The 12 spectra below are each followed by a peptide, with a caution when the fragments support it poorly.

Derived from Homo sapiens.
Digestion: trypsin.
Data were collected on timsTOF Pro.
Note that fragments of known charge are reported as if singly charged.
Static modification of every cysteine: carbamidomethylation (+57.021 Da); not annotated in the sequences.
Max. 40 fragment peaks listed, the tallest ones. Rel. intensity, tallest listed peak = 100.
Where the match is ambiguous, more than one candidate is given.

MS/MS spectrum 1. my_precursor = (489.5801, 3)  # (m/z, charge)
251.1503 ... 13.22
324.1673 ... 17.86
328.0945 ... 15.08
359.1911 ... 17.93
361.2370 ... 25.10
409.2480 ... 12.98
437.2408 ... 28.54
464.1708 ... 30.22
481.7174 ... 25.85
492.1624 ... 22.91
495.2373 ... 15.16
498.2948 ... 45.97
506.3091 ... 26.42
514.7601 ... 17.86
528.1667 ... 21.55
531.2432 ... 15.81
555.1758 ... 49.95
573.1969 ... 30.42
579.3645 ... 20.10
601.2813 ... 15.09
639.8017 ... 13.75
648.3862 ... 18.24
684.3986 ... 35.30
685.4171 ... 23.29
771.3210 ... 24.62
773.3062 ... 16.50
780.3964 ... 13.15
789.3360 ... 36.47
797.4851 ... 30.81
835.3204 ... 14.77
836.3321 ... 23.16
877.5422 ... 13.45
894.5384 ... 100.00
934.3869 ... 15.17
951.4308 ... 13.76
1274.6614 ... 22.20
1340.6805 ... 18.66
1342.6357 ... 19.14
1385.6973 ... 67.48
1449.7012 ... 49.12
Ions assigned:
y4 498.2948
y6 +SV 684.3986
y7 +L 797.4851
y8 +P 894.5384
b4 573.1969
y5-18 579.3645
y11-64 1274.6614
b4-18 555.1758
b8-18 951.4308
b10-18(2+) 601.2813
int SVH 324.1673
int M[Oxidation]HPL 495.2373
Sequence: QCM[Oxidation]HPLSVHLTK, probability 0.90

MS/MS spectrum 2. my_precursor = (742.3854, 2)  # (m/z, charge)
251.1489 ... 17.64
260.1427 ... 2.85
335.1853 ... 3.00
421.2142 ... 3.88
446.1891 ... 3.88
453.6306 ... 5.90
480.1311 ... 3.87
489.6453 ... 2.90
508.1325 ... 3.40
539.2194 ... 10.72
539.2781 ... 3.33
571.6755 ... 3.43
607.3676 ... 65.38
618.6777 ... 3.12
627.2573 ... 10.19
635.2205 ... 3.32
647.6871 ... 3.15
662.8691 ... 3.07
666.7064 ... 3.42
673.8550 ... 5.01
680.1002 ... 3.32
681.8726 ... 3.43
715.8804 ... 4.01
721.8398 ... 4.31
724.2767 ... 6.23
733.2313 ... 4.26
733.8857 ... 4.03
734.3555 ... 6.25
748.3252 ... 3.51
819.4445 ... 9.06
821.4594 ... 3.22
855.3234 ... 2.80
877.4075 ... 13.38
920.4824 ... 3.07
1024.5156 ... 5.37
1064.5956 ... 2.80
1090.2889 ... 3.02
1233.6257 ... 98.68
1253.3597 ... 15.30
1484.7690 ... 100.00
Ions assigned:
y5 607.3676
y7 +PD 819.4445
y11 1233.6257
y12(2+) +L 673.8550
b2 +HL 251.1489
b8 877.4075
precursor-17(2+) 733.8857
int PSTEPD 627.2573
Sequence: HLPSTEPDPHVVR, probability 0.90

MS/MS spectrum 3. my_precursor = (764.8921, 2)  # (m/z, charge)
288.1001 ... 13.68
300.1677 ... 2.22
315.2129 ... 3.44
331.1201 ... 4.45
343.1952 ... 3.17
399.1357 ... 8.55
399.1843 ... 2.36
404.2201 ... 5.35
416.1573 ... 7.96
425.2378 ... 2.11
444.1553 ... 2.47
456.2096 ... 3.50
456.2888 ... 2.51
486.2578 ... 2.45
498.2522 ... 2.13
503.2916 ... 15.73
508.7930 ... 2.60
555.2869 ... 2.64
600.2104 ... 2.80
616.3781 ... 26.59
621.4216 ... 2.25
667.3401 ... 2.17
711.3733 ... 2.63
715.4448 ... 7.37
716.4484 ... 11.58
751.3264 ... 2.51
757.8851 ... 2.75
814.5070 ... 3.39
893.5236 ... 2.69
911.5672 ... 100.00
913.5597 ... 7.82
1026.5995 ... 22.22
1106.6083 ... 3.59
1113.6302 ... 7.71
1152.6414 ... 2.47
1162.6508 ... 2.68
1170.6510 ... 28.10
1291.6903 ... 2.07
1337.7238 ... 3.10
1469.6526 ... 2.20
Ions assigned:
y4 404.2201
y5 +V 503.2916
y6 +I 616.3781
y7 +V 715.4448
y8 +V 814.5070
y9 +P 911.5672
y9(2+) 456.2888
y10 +D 1026.5995
y11 +S 1113.6302
y12 +G 1170.6510
b2 +[Acetyl]-MN 288.1001
b4 +AG 416.1573
y3-17 300.1677
y5-17 486.2578
y12-18 1152.6414
y14-18 1337.7238
b4-17 399.1357
b6-18 600.2104
int SDPV 399.1843
Sequence: [Acetyl]-MNAGSDPVVIVSAAR, probability 0.99

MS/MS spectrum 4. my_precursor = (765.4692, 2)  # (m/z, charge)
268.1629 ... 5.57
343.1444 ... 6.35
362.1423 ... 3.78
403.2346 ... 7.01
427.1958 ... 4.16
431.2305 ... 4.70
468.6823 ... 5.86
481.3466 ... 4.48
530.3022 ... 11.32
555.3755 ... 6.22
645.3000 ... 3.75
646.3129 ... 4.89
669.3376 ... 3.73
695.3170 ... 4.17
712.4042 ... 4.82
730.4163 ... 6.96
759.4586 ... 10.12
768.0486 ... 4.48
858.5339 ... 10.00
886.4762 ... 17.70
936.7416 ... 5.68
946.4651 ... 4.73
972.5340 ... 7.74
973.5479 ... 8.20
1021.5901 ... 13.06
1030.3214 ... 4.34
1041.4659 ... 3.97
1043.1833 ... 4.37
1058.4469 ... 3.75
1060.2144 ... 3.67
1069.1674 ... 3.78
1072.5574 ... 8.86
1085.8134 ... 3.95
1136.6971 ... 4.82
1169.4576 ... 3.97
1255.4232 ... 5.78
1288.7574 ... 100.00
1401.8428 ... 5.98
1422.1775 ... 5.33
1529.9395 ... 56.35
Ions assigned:
y7 759.4586
y8 +V 858.5339
y9 +Y 1021.5901
y12 +PGI 1288.7574
y13 +I 1401.8428
precursor 1529.9395
int PGIY 431.2305
int PGIYV 530.3022
Sequence: KIPGIYVLSLEIGK, probability 0.90

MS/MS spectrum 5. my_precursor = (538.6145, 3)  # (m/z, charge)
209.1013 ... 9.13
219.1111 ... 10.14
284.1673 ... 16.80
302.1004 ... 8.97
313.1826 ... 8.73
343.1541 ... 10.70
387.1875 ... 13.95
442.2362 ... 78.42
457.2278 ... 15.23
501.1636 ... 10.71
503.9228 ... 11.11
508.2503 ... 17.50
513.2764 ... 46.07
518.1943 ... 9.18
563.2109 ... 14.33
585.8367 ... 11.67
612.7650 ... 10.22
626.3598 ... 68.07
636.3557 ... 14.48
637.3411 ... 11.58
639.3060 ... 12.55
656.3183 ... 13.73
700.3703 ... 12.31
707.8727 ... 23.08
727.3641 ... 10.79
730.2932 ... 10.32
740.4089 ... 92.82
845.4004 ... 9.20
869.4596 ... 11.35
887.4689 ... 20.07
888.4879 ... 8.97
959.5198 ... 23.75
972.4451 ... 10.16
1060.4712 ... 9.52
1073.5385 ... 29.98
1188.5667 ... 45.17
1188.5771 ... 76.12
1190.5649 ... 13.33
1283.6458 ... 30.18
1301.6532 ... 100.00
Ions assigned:
y7 887.4689
y10 +ERE 1301.6532
b3 +LAQ 313.1826
b4 +E 442.2362
b6 +RE 727.3641
b8(2+) +AD 457.2278
y7-18 869.4596
y10-18 1283.6458
Sequence: LAQEREADLREQR, probability 0.65

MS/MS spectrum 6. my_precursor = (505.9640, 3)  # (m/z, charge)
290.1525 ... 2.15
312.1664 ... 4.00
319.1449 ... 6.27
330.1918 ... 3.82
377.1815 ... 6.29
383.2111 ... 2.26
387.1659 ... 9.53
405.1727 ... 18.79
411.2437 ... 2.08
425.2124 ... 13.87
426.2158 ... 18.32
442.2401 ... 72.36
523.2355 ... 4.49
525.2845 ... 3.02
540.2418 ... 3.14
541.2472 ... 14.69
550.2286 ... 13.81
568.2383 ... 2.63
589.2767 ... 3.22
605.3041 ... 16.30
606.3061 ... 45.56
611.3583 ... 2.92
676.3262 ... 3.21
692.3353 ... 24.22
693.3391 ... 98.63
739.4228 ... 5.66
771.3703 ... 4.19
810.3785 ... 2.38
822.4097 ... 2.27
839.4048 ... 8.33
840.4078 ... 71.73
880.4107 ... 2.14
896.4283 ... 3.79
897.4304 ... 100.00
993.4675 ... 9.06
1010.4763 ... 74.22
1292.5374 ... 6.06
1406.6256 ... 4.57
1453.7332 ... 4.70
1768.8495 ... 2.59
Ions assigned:
y3 +NHR 426.2158
y4 +V 525.2845
y6 +TL 739.4228
Sequence: KLHAVVETLVNHR, probability 0.90

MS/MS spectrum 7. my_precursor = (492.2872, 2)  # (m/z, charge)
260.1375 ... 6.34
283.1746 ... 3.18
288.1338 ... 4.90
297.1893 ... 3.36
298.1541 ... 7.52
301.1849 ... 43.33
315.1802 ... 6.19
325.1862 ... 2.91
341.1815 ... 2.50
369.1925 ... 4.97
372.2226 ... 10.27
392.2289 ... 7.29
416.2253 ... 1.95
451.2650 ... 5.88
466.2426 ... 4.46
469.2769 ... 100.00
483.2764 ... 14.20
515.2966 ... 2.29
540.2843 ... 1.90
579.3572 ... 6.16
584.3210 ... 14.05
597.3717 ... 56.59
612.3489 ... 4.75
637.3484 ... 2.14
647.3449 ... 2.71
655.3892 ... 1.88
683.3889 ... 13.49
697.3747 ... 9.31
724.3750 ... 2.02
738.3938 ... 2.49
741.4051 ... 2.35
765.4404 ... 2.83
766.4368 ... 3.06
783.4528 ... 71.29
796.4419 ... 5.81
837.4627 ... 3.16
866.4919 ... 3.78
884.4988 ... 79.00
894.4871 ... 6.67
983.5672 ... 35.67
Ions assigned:
y3 +PGK 301.1849
y4 +A 372.2226
y5 +P 469.2769
y6 +K 597.3717
y7 +W 783.4528
y7(2+) 392.2289
y8 +T 884.4988
b4 515.2966
b5 +P 612.3489
b6 +A 683.3889
b8 +PG 837.4627
y3-18 283.1746
y8-18 866.4919
b3-18 369.1925
a6 655.3892
precursor-18(2+) 483.2764
precursor 983.5672
int TW-28 260.1375
int TW 288.1338
int KPA 297.1893
int WK 315.1802
Sequence: VTWKPAPGK, probability 0.99

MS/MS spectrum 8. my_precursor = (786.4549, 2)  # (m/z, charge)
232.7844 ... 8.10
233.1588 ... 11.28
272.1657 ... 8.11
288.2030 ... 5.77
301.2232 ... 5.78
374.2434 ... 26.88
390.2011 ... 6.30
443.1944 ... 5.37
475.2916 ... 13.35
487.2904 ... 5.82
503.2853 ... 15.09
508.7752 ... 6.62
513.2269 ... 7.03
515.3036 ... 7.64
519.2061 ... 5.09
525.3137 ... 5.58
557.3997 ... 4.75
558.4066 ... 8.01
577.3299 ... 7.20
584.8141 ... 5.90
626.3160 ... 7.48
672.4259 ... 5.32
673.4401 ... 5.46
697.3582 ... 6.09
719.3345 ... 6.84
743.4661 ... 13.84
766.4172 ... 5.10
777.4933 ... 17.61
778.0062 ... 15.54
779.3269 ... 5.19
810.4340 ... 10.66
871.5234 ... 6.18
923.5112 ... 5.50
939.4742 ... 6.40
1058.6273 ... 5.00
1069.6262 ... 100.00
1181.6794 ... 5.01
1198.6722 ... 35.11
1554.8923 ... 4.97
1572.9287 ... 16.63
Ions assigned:
y5 557.3997
y6 +D 672.4259
y7 +A 743.4661
y8 +Q 871.5234
y10 +PT 1069.6262
y11 +E 1198.6722
b3 +LFL 374.2434
b4 +E 503.2853
a4 475.2916
int FLE 390.2011
int PTQAD 513.2269
int PTQADI 626.3160
Sequence: LFLEPTQADIALLK, probability 0.90

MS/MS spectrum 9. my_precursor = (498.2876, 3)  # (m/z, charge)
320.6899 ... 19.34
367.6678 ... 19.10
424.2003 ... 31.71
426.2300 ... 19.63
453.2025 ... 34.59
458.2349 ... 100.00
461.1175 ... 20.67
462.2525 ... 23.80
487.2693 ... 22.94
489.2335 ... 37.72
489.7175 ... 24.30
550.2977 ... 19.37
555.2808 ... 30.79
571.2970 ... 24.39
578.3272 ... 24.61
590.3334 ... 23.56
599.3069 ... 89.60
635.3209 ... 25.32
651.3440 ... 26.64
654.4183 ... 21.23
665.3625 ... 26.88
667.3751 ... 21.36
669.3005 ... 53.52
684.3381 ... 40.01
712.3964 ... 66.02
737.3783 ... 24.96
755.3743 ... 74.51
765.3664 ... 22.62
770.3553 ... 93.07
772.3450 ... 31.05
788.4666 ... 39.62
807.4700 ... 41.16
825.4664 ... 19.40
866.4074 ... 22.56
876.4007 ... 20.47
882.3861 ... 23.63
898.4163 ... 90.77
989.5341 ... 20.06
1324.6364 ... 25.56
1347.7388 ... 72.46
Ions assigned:
y4 462.2525
y5 +H 599.3069
y6 +I 712.3964
y7 +L 825.4664
b4 458.2349
b5 +P 555.2808
y7-18 807.4700
y12-17 1347.7388
b6-17 651.3440
b12-17(2+) 665.3625
int HVDT 453.2025
Sequence: KQSNPLLIHVDTK, probability 0.90

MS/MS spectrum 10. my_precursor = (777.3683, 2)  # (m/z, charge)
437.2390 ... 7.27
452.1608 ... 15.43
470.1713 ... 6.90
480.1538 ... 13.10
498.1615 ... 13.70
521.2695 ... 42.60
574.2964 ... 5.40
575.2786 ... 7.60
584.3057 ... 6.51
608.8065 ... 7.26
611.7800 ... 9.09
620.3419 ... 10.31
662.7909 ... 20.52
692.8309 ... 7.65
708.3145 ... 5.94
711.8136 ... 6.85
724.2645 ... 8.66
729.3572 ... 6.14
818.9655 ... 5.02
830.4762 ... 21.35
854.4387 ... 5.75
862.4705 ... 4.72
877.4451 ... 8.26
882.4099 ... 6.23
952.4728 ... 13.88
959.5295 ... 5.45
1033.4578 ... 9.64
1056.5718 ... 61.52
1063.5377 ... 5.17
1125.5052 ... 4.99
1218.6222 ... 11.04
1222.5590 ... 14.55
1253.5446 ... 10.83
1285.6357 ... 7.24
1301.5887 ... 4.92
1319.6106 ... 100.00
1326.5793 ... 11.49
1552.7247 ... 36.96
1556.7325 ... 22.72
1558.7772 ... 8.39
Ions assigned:
y5 521.2695
y6 +V 620.3419
y8 +PI 830.4762
y9 +E 959.5295
y10 +P 1056.5718
y11(2+) +C 608.8065
b4 498.1615
b6 +PE 724.2645
b9 +PIV 1033.4578
y12-18 1285.6357
b4-18 480.1538
a4 470.1713
int PEPI 437.2390
Sequence: YSSCPEPIVPGGYK, probability 0.90

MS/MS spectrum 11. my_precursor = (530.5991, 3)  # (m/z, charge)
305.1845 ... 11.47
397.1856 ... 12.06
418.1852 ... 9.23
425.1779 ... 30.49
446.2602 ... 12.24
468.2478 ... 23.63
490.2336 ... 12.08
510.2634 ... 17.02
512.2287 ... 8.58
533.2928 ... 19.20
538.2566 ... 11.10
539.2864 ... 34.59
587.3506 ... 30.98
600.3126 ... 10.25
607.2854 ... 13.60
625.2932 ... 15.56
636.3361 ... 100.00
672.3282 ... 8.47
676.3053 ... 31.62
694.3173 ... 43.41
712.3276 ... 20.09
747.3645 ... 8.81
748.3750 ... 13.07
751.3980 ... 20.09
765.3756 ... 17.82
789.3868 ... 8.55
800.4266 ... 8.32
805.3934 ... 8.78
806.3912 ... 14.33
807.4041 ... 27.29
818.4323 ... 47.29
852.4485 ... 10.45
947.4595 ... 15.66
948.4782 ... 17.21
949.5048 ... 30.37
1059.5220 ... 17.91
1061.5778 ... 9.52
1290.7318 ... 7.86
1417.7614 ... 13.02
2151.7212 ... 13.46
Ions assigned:
y3 +SAK 305.1845
y4 +Y 468.2478
y5 +A 539.2864
y6 +P 636.3361
y7 +E 765.3756
b4 425.1779
b5 +L 538.2566
b6 +S 625.2932
b7 +S 712.3276
y7-18 747.3645
y9-17 948.4782
b6-18 607.2854
b7-18 694.3173
b8-18 807.4041
a4 397.1856
int PAYSA 490.2336
Sequence: ADHTLSSLEPAYSAK, probability 0.99

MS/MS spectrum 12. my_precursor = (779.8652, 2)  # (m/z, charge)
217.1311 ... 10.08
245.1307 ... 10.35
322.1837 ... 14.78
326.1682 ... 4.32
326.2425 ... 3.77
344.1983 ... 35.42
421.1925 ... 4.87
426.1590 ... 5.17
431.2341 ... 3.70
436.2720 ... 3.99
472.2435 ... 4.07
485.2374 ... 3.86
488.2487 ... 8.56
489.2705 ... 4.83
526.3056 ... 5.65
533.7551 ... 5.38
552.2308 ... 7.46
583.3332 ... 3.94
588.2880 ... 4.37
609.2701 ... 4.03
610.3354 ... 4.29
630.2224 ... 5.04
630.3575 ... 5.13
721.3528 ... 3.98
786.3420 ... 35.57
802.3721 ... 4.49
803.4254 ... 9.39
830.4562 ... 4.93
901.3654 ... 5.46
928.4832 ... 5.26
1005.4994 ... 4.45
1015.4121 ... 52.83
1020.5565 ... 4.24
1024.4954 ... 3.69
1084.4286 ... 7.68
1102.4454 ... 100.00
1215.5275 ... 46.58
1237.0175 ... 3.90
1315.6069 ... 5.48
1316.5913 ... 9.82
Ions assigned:
y2 +FR 322.1837
y6 786.3420
y7 +D 901.3654
y9 +GG 1015.4121
y10 +S 1102.4454
y11 +I 1215.5275
b2 +ML 245.1307
b3 +V 344.1983
y10-18 1084.4286
b5-18 526.3056
b6-18 583.3332
int LVI 326.2425
Sequence: MLVISGGDGYEDFR, probability 0.99